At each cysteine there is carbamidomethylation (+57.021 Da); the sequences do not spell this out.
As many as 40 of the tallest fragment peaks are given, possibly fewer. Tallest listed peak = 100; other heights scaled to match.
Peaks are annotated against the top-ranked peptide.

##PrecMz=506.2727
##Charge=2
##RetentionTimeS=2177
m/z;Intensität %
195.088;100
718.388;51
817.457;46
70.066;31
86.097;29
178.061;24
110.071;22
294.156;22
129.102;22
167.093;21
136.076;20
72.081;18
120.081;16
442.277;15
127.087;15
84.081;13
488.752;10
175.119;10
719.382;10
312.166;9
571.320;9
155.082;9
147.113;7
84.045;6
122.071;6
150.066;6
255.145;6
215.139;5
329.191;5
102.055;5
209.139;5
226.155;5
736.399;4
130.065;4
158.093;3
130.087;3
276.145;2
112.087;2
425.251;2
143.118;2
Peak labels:
m/z 175.12: y1+
m/z 329.19: y3+
m/z 442.28: y4+
m/z 571.32: y5+
m/z 718.39: y6+
m/z 817.46: y7+
m/z 195.09: b2+
m/z 294.16: b3+
m/z 158.09: y1-NH3+
m/z 255.15: y2-NH3+
m/z 312.17: y3-NH3+
m/z 425.25: y4-NH3+
m/z 276.15: b3-H2O+
m/z 167.09: a2+
m/z 127.09: GP-CO internal
m/z 155.08: GP internal
m/z 70.07: immonium P
m/z 72.08: immonium V
m/z 84.05: immonium E-H2O
m/z 86.10: immonium L/I
m/z 102.06: immonium E
m/z 110.07: immonium H
m/z 112.09: immonium R-NH3
m/z 120.08: immonium F
Sequences that fit:
- GHVFEIGPR	0.99
Calculated mass: 1010.5298 Da
Mass error: +1.1 ppm
Bond coverage: 6 of 8
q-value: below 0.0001
From protein: Mitogen-activated protein kinase (DPMN_007746, A0A9D4MWR7)
Position in protein: 15-23
Precursor neutral mass: 1010.531 Da

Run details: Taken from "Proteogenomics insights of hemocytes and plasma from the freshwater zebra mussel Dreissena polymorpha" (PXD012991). Sample from Dreissena polymorpha. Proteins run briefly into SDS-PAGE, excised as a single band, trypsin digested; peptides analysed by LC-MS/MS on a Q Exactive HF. enzyme=trypsin.